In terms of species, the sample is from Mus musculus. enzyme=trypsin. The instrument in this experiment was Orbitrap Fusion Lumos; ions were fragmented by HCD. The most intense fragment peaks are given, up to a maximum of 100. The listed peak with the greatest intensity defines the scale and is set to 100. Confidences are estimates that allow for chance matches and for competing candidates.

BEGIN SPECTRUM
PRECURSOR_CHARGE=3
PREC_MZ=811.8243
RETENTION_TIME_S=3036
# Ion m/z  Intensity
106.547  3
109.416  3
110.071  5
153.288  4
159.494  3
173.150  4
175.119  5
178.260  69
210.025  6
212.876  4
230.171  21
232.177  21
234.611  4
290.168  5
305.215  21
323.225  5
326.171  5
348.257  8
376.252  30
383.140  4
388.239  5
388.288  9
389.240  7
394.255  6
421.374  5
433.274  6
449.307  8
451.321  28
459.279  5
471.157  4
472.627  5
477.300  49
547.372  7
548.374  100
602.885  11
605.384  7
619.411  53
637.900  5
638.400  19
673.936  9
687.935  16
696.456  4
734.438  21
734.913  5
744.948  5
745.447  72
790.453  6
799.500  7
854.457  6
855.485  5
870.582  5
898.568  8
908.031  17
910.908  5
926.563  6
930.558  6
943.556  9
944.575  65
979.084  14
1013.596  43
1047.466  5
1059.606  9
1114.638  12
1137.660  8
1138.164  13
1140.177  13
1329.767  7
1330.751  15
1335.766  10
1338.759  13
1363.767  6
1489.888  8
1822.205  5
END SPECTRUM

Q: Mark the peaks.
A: 451.321 -> y1, 548.374 -> y2, 619.411 -> y3, 734.438 -> y4, 944.575 -> y6, 1059.606 -> y7, 930.558 -> y12(2+), 979.084 -> y13(2+), 376.252 -> b1, 477.300 -> b2, 602.885 -> b6(2+), 638.400 -> b7(2+), 687.935 -> b8(2+), 1489.888 -> b9, 745.447 -> b9(2+), 908.031 -> b12(2+), 943.556 -> b13(2+), 926.563 -> y6-H2O, 348.257 -> a1, 449.307 -> a2, 326.171 -> int(DPI), 799.500 -> int(PPTK(tmtpro)A), 898.568 -> int(PPTK(tmtpro)AV), 305.215 -> cleaved tag

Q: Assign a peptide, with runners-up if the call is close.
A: (tmtpro)-ATPPTK(tmtpro)AVDPIDAPK(tmtpro)
P(correct): 99%
Lower-ranked matches: nothing close

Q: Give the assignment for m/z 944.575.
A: That peak, m/z 944.575, is y6: the last 6 residues (PIDAPK), charge 1+.

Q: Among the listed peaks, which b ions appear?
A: b1, b2, b6, b7, b8, b9, b12 and b13.

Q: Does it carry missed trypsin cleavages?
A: 1 found, after K6.

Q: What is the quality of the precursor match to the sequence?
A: From the calculated m/z, 811.8226, an error of +2.1 ppm follows.